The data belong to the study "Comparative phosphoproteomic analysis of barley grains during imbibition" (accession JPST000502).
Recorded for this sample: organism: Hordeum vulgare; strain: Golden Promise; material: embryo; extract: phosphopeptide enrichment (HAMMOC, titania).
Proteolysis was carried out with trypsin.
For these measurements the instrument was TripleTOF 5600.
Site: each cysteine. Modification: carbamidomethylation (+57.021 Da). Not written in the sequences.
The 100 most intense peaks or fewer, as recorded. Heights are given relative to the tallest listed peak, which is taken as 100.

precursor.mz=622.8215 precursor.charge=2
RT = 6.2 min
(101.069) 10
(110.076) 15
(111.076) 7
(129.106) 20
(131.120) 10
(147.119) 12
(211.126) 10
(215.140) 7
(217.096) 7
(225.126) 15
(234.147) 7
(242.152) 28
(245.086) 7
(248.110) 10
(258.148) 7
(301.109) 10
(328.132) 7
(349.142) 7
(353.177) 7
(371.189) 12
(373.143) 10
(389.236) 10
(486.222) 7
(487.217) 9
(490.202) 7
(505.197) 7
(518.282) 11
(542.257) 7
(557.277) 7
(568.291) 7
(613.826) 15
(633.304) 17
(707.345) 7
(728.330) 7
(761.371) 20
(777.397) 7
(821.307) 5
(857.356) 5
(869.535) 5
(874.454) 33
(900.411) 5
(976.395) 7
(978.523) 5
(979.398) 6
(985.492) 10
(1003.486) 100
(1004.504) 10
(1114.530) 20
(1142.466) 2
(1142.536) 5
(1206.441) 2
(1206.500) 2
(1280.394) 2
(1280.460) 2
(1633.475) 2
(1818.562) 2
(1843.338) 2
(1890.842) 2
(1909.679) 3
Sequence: LQEIQDELEK (98%)
Calculated mass: 1243.6296 Da | Bonds covered: 6 of 9 | Precursor neutral mass: 1243.628 Da
Interpreted peaks:
1003.486: y8
874.454: y7
242.152: b2
1114.530: y9-NH3
761.371: y6
633.304: y5
225.126: b2-NH3
613.826: precursor-H2O++
371.189: b3
518.282: y4
101.069: Q immonium
389.236: y3
985.492: y8-H2O
258.148: y2-H2O
353.177: b3-H2O
557.277: y9-H2O++